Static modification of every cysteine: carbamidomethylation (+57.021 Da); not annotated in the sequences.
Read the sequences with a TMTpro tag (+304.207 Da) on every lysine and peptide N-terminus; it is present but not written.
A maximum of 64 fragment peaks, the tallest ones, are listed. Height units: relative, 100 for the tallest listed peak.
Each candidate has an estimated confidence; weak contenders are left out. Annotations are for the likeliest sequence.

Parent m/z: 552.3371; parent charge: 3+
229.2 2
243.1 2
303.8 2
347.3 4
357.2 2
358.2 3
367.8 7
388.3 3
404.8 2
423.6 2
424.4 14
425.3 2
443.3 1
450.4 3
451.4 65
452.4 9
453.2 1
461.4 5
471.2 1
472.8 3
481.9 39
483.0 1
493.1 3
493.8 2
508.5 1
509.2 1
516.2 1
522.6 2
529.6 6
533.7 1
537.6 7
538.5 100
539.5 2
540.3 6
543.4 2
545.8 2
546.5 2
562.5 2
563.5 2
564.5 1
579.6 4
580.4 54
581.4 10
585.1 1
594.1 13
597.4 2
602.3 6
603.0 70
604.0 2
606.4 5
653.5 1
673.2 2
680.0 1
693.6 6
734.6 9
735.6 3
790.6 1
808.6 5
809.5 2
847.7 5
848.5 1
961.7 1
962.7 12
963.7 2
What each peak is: y1 at 451.4; y2 at 580.4; y3 at 693.6; y3^2 at 347.3; y4 at 808.6; y4^2 at 404.8; y5^2 at 461.4; b3 at 606.4; b4 at 734.6; b4^2 at 367.8; b5 at 847.7; b5^2 at 424.4; b6 at 962.7; b6^2 at 481.9; b7^2 at 538.5; b8^2 at 603.0; y2-H2O at 562.5; b8-H2O^2 at 594.1; y1 isotope at 452.4; y2 isotope at 581.4; b4 isotope at 735.6; y4 isotope at 809.5; b5 isotope at 848.5; b6 isotope at 963.7
First choice: TSIQIDLEK
How sure: confident, 99%
Also possible: -
Modifications: only the fixed ones; Molecular formula: C61[13C]14H129N13[15N]4O23; Calculated monoisotopic mass: 1653.9798 Da; Precursor error: +5.8 ppm; Source protein: Inhibitor of nuclear factor kappa-B kinase subunit beta (IKBKB, O14920); Order not shown by the fragments: T1-I3

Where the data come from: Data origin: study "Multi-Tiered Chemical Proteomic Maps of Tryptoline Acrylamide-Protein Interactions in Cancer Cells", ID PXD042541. The sample comes from Homo sapiens. Digestion: trypsin. Fragmentation was carried out by CID. Low-resolution MS/MS; allow 0.5 m/z on fragment masses.